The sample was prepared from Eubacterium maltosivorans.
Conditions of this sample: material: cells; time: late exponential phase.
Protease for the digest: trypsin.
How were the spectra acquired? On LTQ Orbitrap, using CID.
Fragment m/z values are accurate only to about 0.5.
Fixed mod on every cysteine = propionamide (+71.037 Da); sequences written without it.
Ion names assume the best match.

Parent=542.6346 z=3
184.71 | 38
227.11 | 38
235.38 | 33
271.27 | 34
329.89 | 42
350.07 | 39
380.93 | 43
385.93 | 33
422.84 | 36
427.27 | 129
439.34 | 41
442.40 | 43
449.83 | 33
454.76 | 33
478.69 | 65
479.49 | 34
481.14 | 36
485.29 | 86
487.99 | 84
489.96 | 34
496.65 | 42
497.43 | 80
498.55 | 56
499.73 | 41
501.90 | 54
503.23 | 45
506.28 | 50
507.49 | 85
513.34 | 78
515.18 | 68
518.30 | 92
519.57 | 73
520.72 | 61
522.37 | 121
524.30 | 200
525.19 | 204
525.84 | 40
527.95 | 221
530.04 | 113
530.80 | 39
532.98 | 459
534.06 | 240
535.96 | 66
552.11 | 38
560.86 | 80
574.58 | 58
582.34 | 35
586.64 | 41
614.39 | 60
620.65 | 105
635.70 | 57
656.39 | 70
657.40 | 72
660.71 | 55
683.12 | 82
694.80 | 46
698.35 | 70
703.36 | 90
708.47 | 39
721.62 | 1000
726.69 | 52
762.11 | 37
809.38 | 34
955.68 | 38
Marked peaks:
485.29  b6+
657.40  y13++
721.62  y15++
Match: ALGADGLLTVSGSHTVK [0.80]